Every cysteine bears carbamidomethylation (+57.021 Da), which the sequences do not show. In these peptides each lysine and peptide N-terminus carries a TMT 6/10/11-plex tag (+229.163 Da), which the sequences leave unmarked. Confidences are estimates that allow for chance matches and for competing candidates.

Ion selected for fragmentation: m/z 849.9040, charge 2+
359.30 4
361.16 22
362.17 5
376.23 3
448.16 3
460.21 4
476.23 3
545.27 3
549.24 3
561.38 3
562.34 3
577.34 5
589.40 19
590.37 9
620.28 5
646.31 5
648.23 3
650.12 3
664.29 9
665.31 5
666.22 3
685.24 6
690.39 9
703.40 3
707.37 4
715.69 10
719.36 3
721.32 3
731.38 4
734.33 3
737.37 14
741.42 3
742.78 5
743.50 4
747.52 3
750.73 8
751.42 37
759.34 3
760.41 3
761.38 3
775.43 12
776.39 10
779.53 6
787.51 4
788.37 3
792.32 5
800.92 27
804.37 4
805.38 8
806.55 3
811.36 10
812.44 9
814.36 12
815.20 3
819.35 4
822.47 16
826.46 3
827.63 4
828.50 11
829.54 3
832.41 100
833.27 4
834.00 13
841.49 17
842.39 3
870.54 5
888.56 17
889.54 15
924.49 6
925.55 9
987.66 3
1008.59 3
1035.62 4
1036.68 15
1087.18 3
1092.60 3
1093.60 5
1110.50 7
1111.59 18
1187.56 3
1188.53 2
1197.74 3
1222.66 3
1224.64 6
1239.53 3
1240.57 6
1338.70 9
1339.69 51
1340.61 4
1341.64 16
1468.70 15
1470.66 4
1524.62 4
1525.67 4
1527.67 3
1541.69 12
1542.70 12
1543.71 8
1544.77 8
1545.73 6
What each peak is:
| m/z | ion |
|---|---|
| 361.16 | y3 |
| 476.23 | y4 |
| 664.29 | y6 |
| 811.36 | y7 |
| 924.49 | y8 |
| 1110.50 | y9 |
| 1239.53 | y10 |
| 359.30 | b1 |
| 460.21 | b2 |
| 589.40 | b3 |
| 775.43 | b4 |
| 888.56 | b5 |
| 1035.62 | b6 |
| 1338.70 | b9 |
| 1524.62 | b11 |
| 646.31 | y6-H2O |
| 1093.60 | y9-NH3 |
| 870.54 | b5-H2O |
| 561.38 | a3 |
| 747.52 | a4 |
| 362.17 | y3 13C |
| 590.37 | b3 13C |
| 665.31 | y6 13C |
| 1525.67 | b11 13C |
Candidates:
1. ETEWLFGMDEGR, high
Elemental formula: C72[13C]4H112N17[15N]O24S
Mass error: +0.7 ppm
Explained intensity: 21%
Bond coverage: 9 of 11
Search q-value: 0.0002
Protein match: eEF1A lysine and N-terminal methyltransferase (METTL13, Q8N6R0)
Position in protein: 310-321

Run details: The analysed material came from Homo sapiens. Proteins were cut into peptides with trypsin. The measurements used Orbitrap Fusion Lumos as the mass spectrometer and CID for fragmentation. Fragments were measured at unit resolution, so match them within 0.5 m/z.